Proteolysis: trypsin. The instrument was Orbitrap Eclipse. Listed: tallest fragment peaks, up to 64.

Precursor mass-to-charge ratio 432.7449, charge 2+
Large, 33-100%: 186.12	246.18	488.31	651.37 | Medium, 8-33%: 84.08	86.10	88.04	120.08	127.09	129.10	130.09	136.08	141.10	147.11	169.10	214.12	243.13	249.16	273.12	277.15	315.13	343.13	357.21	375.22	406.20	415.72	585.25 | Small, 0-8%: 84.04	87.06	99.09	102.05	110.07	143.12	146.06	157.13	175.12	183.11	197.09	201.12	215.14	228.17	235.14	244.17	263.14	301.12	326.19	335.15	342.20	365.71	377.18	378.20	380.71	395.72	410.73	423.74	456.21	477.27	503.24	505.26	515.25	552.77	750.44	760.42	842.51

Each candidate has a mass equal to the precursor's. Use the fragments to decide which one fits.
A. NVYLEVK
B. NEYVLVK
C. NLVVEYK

Chosen: A (NVYLEVK). Ion matches (b and y): 9 for A, 3 for B and 2 for C.

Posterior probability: 0.99
Peak labels: 186.12 = a2, 651.37 = y5, 246.18 = y2, 488.31 = y4, 406.20 = int. YLE, 136.08 = immonium Y, 129.10 = y1-H2O, 147.11 = y1, 249.16 = int. YL-CO, 357.21 = y3-H2O, 84.08 = immonium K-NH3, 277.15 = int. YL, 86.10 = immonium L/I, 375.22 = y3, 130.09 = y1-NH3, 243.13 = int. LE, 214.12 = b2, 87.06 = a1, 84.04 = immonium E-H2O, 228.17 = y2-H2O, 505.26 = int. VYLE, 215.14 = int. LE-CO, 197.09 = b2-NH3, 235.14 = int. VY-CO, 102.05 = immonium E, 377.18 = b3, 750.44 = y6, 342.20 = int. LEV, 423.74 = prec-H2O++, 263.14 = int. VY, 326.19 = y5++